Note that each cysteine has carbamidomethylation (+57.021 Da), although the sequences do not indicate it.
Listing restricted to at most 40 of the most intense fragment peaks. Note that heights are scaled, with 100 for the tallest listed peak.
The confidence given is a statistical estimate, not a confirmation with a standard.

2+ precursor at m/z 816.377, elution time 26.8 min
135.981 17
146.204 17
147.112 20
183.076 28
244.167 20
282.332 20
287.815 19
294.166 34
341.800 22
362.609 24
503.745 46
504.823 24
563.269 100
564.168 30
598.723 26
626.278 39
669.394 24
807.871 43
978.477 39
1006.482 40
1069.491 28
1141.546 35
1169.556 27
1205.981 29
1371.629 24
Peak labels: {"y1+ +K": 147.112, "y5+": 626.278, "y9+": 1069.491, "b2+ +HR": 294.166, "b5+ +GPD": 563.269, "b9+": 1006.482, "b9++": 503.745, "p-NH3++": 807.871}
Top hit: HRGPDWSGIYSNDK
How sure: 0.90
Modified residues: none | Monoisotopic mass: 1630.7488 Da | Share of listed intensity explained: 45% | Backbone bonds with an ion: 4 of 13 | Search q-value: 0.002 | Protein: asparagine synthase (glutamine-hydrolyzing) (Fjoh_2251, A5FHN9) | Location: 30-43 | Organism: Flavobacterium johnsoniae

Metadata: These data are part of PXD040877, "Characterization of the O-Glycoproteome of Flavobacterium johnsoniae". The biological source of the sample is Flavobacterium johnsoniae UW101. Recorded for this sample: strain: UW101; extract: SDS-PAGE gel bands, trypsin digest. The sample was digested using trypsin. Spectra were acquired on Orbitrap Fusion Lumos.